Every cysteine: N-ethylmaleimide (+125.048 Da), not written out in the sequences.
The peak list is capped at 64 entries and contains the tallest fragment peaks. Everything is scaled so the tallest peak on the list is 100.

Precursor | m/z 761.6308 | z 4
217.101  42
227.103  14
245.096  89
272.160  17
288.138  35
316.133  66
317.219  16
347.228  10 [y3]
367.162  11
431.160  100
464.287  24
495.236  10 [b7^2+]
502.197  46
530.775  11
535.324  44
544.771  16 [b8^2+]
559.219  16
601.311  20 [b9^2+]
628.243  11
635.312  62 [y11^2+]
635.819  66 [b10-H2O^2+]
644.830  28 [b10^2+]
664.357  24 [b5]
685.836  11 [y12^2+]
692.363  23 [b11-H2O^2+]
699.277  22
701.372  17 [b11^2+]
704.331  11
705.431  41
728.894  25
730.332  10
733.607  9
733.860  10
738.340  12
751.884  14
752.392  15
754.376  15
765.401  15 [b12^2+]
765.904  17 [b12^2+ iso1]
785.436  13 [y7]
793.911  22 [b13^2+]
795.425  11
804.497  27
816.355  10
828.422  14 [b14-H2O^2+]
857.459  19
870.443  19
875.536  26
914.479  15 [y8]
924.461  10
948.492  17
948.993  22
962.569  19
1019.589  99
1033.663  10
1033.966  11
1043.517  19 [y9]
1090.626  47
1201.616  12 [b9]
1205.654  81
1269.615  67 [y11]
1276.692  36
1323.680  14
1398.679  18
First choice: HYILHPCVISLQGSTPEEEGMHISLK - confident
PTMs: only the fixed ones
Monoisotopic mass: 3042.4943 Da
Precursor error: -0.1 ppm
Intensity explained: 28%
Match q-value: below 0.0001
From protein: Intermembrane lipid transfer protein Vps13 (Vps13, A1Z713)
Neutral mass: 3042.494 Da
Order not shown by the fragments: H1-H5, P6-C7, P16-E17, G20-I23, S24-K26

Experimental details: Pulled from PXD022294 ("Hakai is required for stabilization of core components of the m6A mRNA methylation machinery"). The biological material was derived from Drosophila melanogaster. Experimental condition: strain: S2R+; material: cells; genotype: control knockdown (lacZ dsRNA). Proteins were proteolysed with trypsin. Data were collected with HCD fragmentation on Q Exactive Plus.